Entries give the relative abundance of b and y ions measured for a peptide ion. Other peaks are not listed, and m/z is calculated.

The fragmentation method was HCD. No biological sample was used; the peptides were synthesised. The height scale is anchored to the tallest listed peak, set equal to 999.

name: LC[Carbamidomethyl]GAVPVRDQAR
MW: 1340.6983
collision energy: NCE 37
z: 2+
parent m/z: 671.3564
   mass/charge           Int.            Ion
        175.12            951             y1
        246.16             97             y2
        274.12            338             b2
        331.14            596             b3
        374.21            999             y3
        402.18            451             b4
        421.24            210          y7 2+
        470.77             81          y8 2+
        489.24            193             y4
        501.25             81             b5
        506.29             81          y9 2+
        534.80            129         y10 2+
        614.81            370         y11 2+
        841.46            193             y7
        853.47             97             b8
        968.50            644             b9
       1068.59            129            y10
       1167.59             81            b11
END

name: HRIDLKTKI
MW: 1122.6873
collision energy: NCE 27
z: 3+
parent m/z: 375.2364
   mass/charge           Int.            Ion
        132.10            290             y1
        147.59             70          b2 2+
        204.13             20          b3 2+
        245.17             40          y4 2+
        260.20             90             y2
        261.64            599          b4 2+
        294.17            100             b2
        301.72            440          y5 2+
        318.18             30          b5 2+
        359.23             10          y6 2+
        361.24            160             y3
        382.23            260          b6 2+
        407.25             20             b3
        432.76            260          b7 2+
        489.34            250             y4
        493.82             70          y8 2+
        496.80            260          b8 2+
        522.28            999             b4
        602.42             60             y5
        635.36            180             b5
        717.45             20             y6
        763.46            330             b6
        864.51             70             b7
END

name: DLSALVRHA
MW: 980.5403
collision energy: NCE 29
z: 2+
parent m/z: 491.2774
   mass/charge           Int.            Ion
        227.11             90             y2
        229.12            400             b2
        298.19             60          y5 2+
        316.15            150             b3
        333.71            100          y6 2+
        377.22            430          y7 2+
        383.21            140             y3
        387.19             80             b4
        433.76            110          y8 2+
        446.75             70          b8 2+
        482.28            490             y4
        500.27             30             b5
        595.37            400             y5
        666.40            420             y6
        753.44            999             y7
        755.44             90             b7
END

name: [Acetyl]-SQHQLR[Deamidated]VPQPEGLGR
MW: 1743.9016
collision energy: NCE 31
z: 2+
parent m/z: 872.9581
   mass/charge           Int.            Ion
        175.12             20             y1
        232.14             50             y2
        395.17            180             b3
        402.25            100             y4
        523.23            360             b4
        628.34            200             y6
        636.31            230             b5
        744.41             60         y13 2+
        756.40             20             y7
        793.40             70             b6
        853.45            999             y8
        892.46            150             b7
        952.52            390             y9
       1109.61            100            y10
       1117.57             20             b9
       1222.69            110            y11
       1350.75             60            y12
END

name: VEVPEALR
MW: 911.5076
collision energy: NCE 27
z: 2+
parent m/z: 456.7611
   mass/charge           Int.            Ion
        175.12             20             y1
        229.12            999             b2
        293.17            310          y5 2+
        328.19             90             b3
        342.71            110          y6 2+
        359.24             40             y3
        488.28             30             y4
        585.34            979             y5
        684.40            290             y6
        813.45             60             y7
END

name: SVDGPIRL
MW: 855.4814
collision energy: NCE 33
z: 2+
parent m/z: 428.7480
   mass/charge           Int.            Ion
        132.10             32             y1
        187.11            222             b2
        249.67             32          y4 2+
        288.20             48             y2
        302.13             32             b3
        401.29             32             y3
        498.34            111             y4
        555.36            999             y5
        670.39            999             y6
END

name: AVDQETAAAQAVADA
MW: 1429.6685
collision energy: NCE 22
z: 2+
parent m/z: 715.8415
   mass/charge           Int.            Ion
        171.11            245             b2
        205.08            591             y2
        276.12            755             y3
        286.14            245             b3
        375.19            224             y4
        446.22            408             y5
        543.24            326             b5
        574.28            510             y6
        645.32            448             y7
        786.36            408             b8
        857.40            387             b9
        888.44            979            y10
        985.46            387            b10
       1056.50            999            b11
       1155.56            469            b12
END